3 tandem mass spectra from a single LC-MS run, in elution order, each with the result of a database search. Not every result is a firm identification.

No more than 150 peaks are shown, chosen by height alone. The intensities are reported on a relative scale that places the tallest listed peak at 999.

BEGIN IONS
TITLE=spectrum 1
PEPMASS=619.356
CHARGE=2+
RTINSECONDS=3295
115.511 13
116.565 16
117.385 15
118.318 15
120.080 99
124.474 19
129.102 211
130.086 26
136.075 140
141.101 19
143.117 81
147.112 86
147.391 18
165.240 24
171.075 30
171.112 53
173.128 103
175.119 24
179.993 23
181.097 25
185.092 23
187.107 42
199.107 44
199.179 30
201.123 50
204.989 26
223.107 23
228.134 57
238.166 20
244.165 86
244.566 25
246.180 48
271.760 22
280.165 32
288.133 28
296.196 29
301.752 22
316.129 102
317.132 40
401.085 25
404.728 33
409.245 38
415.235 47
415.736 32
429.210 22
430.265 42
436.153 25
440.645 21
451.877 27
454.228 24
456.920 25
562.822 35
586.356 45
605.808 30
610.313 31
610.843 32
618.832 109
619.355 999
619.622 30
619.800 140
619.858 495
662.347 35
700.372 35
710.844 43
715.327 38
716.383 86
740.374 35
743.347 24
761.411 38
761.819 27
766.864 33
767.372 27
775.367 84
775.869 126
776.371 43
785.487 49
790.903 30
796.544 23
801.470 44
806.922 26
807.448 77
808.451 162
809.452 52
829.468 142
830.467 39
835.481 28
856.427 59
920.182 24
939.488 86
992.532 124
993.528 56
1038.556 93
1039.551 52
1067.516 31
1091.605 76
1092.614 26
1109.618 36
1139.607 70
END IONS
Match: unassigned

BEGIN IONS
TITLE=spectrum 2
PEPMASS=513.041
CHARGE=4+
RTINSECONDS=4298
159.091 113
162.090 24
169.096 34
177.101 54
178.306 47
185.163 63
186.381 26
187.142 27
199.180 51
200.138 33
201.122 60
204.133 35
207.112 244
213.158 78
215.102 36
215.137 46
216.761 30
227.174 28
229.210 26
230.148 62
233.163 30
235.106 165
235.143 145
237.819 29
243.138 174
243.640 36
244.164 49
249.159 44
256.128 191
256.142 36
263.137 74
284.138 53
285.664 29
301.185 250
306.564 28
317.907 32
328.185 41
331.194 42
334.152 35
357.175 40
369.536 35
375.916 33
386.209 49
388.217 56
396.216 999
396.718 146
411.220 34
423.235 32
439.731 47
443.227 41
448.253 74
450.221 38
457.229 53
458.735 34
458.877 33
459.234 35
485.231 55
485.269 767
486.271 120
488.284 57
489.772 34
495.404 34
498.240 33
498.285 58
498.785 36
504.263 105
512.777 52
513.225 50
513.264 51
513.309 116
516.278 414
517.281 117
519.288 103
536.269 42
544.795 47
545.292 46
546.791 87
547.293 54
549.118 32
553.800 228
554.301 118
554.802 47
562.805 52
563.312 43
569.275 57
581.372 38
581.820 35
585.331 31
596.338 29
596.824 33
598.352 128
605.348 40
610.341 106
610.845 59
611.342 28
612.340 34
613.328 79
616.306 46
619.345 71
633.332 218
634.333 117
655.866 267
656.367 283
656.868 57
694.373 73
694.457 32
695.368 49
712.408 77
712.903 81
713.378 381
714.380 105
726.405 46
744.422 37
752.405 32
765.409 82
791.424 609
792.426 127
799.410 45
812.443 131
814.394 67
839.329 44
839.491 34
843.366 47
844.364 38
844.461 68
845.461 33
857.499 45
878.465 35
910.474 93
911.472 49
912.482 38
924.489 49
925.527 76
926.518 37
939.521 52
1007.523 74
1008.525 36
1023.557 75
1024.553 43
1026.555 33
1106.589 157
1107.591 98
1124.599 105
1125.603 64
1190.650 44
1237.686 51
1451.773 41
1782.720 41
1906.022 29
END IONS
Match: unidentified

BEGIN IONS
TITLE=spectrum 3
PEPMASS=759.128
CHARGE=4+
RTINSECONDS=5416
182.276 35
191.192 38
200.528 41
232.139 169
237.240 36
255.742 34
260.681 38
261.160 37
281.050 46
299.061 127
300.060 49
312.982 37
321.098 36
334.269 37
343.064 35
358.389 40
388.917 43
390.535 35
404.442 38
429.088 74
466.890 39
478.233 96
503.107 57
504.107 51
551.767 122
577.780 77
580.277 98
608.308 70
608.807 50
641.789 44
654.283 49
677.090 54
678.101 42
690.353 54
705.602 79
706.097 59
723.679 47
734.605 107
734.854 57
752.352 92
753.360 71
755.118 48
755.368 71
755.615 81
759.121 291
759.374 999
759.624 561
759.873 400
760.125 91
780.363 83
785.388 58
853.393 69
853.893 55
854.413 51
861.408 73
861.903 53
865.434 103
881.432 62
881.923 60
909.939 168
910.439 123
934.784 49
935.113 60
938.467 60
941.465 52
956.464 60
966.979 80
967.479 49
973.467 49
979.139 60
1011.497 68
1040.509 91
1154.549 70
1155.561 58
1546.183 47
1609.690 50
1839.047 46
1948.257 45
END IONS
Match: VDDKVNFHFILFNNVDGH(+57.02)LYELDGR
Conf.: outside chance, 30%
Other candidates: VDDKVNFHFILFNNVD(+57.02)GHLYELDGR [outside chance, 10%]
What each peak is, taking the likeliest candidate: [(232.139, "y2"), (478.233, "b8^2"), (551.767, "b9^2"), (608.308, "b10^2"), (608.807, "b10^2 isotope"), (705.602, "y23^4"), (723.679, "b18^3"), (752.352, "y6"), (753.360, "y6 isotope"), (759.121, "precursor^4"), (759.374, "precursor^4 isotope"), (759.624, "precursor^4 2nd isotope"), (759.873, "precursor^4 3rd isotope"), (853.393, "y14^2"), (853.893, "y14^2 isotope"), (865.434, "y7"), (909.939, "y15^2"), (910.439, "y15^2 isotope"), (934.784, "b23^3"), (935.113, "b23^3 isotope")]

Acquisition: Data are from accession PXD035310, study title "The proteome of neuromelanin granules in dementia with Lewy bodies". This one is from Homo sapiens. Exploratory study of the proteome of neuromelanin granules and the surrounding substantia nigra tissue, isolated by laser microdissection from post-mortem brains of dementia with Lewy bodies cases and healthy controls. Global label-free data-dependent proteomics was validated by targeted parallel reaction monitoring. Protease for the digest: trypsin. Mass spectrometer: Orbitrap Fusion Lumos. Fragmentation method: HCD.